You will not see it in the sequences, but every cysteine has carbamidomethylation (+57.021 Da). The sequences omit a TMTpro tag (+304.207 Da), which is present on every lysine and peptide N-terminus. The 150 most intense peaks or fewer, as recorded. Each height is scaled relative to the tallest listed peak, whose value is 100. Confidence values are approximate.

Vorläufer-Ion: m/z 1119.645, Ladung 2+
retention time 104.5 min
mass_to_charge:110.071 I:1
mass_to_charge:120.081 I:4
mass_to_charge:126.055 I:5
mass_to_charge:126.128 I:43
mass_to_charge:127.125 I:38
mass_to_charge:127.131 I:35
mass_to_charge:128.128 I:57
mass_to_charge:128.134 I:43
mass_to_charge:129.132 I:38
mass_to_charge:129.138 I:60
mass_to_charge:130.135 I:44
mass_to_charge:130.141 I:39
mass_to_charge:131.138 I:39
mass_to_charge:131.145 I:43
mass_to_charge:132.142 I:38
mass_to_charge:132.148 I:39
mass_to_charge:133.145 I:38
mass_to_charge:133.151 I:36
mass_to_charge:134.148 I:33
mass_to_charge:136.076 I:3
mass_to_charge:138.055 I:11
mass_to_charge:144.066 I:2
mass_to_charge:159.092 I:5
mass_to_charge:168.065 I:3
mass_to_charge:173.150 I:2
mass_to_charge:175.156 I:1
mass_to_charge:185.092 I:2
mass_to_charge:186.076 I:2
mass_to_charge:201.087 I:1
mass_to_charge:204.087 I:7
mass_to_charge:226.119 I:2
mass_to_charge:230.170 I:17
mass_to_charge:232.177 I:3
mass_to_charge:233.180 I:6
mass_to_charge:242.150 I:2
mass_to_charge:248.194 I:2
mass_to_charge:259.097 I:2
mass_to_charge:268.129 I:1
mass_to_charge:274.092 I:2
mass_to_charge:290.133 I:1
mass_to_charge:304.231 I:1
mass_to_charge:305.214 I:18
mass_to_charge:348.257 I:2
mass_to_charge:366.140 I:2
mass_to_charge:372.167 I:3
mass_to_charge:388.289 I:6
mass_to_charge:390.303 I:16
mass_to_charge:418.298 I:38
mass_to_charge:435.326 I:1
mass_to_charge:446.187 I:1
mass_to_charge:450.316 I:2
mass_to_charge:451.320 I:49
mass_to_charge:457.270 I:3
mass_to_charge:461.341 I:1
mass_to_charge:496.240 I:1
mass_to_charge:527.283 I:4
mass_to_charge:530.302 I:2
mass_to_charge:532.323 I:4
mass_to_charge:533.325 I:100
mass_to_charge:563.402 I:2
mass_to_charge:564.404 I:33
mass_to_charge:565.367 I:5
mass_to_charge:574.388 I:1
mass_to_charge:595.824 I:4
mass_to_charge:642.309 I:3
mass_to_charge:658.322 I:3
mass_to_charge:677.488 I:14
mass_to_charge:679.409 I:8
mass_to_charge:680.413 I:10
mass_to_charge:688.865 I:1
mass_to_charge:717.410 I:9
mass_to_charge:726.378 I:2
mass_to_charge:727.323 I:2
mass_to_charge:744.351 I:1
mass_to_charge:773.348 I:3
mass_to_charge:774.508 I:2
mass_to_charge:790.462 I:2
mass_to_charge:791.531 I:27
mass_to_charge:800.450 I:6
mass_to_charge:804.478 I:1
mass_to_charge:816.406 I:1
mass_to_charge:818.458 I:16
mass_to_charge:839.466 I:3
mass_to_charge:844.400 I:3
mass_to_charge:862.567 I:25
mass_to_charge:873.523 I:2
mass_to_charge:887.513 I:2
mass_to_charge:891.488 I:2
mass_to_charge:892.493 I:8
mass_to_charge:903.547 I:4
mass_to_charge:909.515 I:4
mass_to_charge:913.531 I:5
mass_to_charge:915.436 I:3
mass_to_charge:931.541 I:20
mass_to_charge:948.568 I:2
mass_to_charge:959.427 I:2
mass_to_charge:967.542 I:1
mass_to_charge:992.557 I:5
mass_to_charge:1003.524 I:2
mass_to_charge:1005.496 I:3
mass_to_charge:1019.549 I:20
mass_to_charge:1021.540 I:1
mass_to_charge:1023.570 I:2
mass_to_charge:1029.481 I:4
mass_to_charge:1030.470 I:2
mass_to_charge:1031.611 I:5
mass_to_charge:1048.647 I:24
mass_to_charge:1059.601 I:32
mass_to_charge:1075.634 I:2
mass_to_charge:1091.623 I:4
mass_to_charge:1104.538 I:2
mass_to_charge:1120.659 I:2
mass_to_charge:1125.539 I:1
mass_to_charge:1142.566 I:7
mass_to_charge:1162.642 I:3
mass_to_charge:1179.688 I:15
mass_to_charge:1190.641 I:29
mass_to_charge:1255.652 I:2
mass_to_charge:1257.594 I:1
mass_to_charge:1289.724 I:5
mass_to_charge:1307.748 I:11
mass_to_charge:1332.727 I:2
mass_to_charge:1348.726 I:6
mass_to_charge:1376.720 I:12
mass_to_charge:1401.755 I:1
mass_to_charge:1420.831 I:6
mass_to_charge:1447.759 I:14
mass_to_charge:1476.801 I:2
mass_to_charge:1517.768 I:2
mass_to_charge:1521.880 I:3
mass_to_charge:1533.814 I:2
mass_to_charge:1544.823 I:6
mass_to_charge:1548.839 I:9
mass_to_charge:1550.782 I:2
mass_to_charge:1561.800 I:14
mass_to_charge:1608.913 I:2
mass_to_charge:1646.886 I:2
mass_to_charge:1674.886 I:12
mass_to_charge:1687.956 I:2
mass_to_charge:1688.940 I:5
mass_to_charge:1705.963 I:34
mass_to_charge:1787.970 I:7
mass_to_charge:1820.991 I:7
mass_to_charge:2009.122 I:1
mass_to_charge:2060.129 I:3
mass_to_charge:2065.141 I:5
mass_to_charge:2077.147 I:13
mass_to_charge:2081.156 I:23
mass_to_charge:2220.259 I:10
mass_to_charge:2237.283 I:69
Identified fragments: y1 +K at 451.320; y2 +L at 564.404; y3 +I at 677.488; y4 +N at 791.531; y5 +A at 862.567; y6 +W at 1048.647; y7 +M at 1179.688; y8 +Q at 1307.748; y9 +L at 1420.831; y10 +T at 1521.880; y11 +S at 1608.913; y12 +P at 1705.963; y13 +D at 1820.991; b1 +I at 418.298; b2 +D at 533.325; b4 +PS at 717.410; b5 +T at 818.458; b6 +L at 931.541; b7 +Q at 1059.601; b8 +M at 1190.641; b9 +W at 1376.720; b10 +A at 1447.759; b11 +N at 1561.800; b12 +I at 1674.886; b13 +L at 1787.970; y4-NH3 at 774.508; y6-NH3 at 1031.611; y12-H2O at 1687.956; y12-NH3 at 1688.940; b5-H2O at 800.450; b6-H2O at 913.531; a1 at 390.303; a5 at 790.462; a6 at 903.547; a8 at 1162.642; a9 at 1348.726; a11 at 1533.814; a12 at 1646.886; int. PS at 185.092; int. LQ at 242.150; int. WAN at 372.167; int. QMW at 446.187; int. PSTLQ at 527.283; int. PSTLQM at 658.322; imm. W at 159.092; whole tag at 305.214; reporter at 126.128; reporter at 127.125; reporter at 127.131; reporter at 128.128; reporter at 128.134; reporter at 129.132; reporter at 129.138; reporter at 130.135; reporter at 130.141; reporter at 131.138; reporter at 131.145; reporter at 132.142; reporter at 132.148; reporter at 133.145; reporter at 133.151; reporter at 134.148
Proposed peptides: {"IDPSTLQMWANILK": 0.99}
Modified residues: only the fixed ones
Formula: C90[13C]14H170N20[15N]4O27S
Theoretical neutral mass: 2237.2739 Da
Bonds covered: 13 of 13
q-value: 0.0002
Protein: UDP-N-acetylglucosamine--peptide N-acetylglucosaminyltransferase 110 kDa subunit (Ogt, A6IQC5)
Organism: Rattus norvegicus
Neutral mass: 2237.275 Da
Order taken from the database: none

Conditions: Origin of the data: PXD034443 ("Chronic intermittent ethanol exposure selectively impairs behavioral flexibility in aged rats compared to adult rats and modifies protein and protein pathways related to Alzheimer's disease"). The analysed material came from Rattus norvegicus. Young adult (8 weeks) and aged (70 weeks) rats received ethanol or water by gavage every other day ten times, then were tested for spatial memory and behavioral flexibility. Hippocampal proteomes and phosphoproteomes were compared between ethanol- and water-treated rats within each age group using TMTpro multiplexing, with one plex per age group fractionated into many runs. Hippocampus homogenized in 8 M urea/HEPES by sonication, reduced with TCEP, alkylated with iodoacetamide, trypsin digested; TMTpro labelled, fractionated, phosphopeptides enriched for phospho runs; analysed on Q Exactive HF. Proteolysis: trypsin. The mass spectrometer used for acquisition was Q Exactive HF.